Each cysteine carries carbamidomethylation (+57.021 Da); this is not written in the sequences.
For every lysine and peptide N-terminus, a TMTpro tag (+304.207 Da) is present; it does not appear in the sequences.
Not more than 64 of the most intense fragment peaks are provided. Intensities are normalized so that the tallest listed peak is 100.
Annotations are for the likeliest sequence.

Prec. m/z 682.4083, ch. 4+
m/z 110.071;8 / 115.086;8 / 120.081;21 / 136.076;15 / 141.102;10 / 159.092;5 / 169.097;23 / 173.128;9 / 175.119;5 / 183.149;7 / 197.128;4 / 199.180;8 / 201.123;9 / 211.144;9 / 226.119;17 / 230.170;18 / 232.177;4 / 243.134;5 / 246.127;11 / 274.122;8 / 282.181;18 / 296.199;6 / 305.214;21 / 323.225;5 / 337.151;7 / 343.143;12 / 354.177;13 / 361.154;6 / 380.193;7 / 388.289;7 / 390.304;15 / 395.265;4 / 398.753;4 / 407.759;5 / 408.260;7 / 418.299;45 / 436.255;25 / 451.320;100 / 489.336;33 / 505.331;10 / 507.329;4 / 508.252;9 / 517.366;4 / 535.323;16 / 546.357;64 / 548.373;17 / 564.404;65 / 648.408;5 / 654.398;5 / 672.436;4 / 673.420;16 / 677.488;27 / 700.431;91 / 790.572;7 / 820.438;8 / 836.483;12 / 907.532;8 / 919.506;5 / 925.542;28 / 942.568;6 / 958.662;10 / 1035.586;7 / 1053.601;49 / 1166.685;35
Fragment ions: 451.32 y1, 564.40 y2, 677.49 y3, 790.57 y4, 958.66 y6, 418.30 b1, 489.34 b2, 546.36 b3, 700.43 b5, 925.54 b7, 1053.60 b8, 1166.69 b9, 907.53 b7-H2O, 1035.59 b8-H2O, 390.30 a1, 672.44 a5, 141.10 int. PA-CO, 169.10 int. PA, 173.13 int. IS-CO, 201.12 int. IS, 226.12 int. PQ, 243.13 int. LE, 246.13 int. LC-CO, 274.12 int. LC, 282.18 int. PAL, 343.14 int. CIS-H2O, 354.18 int. PQQ, 361.15 int. CIS, 380.19 int. PGPQ, 395.27 int. PALL, 508.25 int. PGPQQ, 305.21 whole tag
Leading candidate: IAGPGPQQLCISLEPALLLK
Chance of being right: 99%
PTMs: only the fixed ones
Molecular formula: C112[13C]14H214N26[15N]4O33S
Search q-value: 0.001
Source protein: Tensin-2 (Tns2, Q8CGB6)
Species: Mus musculus

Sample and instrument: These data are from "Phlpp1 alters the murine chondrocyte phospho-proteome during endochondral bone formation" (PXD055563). This sample is of Mus musculus origin. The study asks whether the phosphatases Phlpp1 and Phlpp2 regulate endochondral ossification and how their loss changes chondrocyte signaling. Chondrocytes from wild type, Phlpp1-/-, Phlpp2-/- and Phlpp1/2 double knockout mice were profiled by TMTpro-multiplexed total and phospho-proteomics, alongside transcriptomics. Sample details: material: chondrocytes; extract: total protein (unenriched); fraction: 06. For digestion, trypsin was used. Analysis was carried out on Orbitrap Fusion Lumos.